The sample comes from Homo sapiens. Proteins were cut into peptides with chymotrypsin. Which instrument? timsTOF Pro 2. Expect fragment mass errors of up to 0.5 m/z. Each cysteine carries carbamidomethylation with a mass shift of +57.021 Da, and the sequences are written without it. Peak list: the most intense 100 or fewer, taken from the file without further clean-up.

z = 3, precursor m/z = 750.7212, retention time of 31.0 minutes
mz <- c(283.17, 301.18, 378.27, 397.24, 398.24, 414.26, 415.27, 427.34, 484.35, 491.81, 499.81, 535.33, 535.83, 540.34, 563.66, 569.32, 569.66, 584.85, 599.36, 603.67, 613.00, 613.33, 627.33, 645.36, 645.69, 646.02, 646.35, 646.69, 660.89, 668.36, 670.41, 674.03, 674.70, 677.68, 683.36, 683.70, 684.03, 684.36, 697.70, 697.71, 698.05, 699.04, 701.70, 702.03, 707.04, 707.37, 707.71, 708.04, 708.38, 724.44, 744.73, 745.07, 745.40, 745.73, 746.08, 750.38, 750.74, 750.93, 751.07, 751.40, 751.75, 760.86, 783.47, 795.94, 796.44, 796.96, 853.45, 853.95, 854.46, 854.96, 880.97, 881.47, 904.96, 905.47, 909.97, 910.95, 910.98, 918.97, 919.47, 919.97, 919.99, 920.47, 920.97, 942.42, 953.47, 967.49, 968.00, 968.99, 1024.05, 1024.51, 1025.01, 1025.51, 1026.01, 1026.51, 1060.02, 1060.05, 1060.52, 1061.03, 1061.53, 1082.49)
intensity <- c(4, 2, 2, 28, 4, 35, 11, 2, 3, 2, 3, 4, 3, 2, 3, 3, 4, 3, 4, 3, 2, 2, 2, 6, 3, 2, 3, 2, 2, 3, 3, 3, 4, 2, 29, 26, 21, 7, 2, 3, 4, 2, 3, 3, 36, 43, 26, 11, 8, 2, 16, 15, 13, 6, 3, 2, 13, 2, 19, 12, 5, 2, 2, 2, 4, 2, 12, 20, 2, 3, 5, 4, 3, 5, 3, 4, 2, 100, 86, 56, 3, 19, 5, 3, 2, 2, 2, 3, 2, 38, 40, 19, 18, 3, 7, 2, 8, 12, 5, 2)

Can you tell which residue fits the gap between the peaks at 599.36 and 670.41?
The spacing comes out at 71.05. That corresponds to alanine (A), residue mass 71.04.

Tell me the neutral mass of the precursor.
The neutral mass is 2249.142 Da, from (m/z − 1.00728) × 3.

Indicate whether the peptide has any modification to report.
No, none.

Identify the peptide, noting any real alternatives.
GKKVADALTNAVAHVDDMPNAL (99%)

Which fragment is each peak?
* 397.24 = y4-NH3
* 398.24 = y4-NH3 iso1
* 414.26 = y4
* 415.27 = y4 iso1
* 484.35 = b5
* 599.36 = b6
* 670.41 = b7
* 684.03 = y13++
* 707.37 = b21+++
* 744.73 = precursor-H2O+++
* 783.47 = b8
* 853.45 = b17++
* 918.97 = b18++
* 1025.01 = b20++
* 1060.52 = b21++
* 1082.49 = y10

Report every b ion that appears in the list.
b5, b6, b7, b8, b17, b18, b20 and b21.

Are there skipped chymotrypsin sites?
1 in total, after L8.

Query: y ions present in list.
y4, y10 and y13.